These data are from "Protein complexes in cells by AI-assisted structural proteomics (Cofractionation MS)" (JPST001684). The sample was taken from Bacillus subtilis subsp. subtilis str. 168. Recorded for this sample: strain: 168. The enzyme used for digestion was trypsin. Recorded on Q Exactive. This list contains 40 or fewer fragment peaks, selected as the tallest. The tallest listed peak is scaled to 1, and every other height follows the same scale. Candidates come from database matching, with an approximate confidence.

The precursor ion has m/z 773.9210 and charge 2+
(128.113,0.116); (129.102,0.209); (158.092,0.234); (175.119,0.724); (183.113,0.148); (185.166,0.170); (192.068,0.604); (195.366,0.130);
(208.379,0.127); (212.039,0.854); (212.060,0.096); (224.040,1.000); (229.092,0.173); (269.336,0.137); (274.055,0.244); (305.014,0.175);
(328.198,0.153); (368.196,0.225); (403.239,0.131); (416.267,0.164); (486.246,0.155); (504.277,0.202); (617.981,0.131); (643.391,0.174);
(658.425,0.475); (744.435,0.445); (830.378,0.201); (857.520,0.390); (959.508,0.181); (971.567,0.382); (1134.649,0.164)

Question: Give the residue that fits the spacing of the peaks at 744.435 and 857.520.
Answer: The spacing comes out at 113.085. That corresponds to leucine or isoleucine (L/I), residue mass 113.084.

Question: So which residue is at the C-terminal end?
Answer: Arginine, written R.

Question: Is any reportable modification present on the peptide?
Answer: No, there is none to report.

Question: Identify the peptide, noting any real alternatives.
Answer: IANNYNLTVQQIR
Estimated confidence: very strong
Also possible: none found

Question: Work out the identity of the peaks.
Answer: y1-NH3 (158.092); y1 (175.119); y3 (416.267); y5 (643.391); y6 (744.435); y7 (857.520); y8 (971.567); y9 (1134.649)

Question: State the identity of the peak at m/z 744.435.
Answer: Peak at m/z 744.435, assigned y6: the last 6 residues (TVQQIR), charge 1+.

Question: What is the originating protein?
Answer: Peptidoglycan endopeptidase LytF (lytF, O07532), residues 253 to 265.

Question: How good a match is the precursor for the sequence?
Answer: Expected m/z 773.9204; deviation +0.7 ppm.